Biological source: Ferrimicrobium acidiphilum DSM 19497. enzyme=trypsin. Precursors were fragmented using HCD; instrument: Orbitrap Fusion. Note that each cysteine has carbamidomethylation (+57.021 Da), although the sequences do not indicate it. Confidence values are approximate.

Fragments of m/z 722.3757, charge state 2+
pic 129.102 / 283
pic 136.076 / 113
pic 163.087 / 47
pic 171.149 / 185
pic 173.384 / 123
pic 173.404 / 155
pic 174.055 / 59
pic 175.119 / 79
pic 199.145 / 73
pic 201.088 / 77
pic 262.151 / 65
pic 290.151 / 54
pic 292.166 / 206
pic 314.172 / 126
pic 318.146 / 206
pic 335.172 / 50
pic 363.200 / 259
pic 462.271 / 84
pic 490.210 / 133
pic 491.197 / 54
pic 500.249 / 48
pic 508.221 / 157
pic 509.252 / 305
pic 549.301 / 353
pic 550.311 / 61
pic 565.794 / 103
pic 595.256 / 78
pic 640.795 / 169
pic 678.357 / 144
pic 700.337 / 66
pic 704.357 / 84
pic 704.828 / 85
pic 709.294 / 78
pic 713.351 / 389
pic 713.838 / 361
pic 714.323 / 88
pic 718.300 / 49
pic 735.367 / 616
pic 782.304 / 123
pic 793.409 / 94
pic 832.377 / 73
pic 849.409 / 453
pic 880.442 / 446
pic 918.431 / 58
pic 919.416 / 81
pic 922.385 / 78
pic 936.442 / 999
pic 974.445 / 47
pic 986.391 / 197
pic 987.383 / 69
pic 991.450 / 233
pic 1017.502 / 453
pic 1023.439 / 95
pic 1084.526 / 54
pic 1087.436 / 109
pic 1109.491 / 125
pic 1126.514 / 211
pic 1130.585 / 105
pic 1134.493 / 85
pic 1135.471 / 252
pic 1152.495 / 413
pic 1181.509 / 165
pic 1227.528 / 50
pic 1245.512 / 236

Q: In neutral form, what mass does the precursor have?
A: Mass (neutral) 1442.737 Da, computed as (m/z − 1.00728) × 2.

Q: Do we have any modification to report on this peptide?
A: No reportable modification.

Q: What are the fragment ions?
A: 175.119: y1 +R | 793.409: y7 | 880.442: y8 +S | 1017.502: y9 +H | 509.252: y9++ | 1130.585: y10 +L | 565.794: y10++ | 201.088: b2 +EA | 314.172: b3 +L | 500.249: y9-H2O++ | 849.409: b8-H2O | 936.442: b9-H2O

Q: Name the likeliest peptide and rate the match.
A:
1. EALLHSDTSITTR (prob. 99%)

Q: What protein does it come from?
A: PhoU domain-containing protein (FEAC_14930, A0A0D8FUD1), residues 32 to 44.

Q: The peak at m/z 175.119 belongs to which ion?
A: The peak at m/z 175.119 belongs to y1, i.e. the last residue (R), charge 1+.

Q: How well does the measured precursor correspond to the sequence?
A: Error in ppm: +0.2 (calculated m/z 722.3755).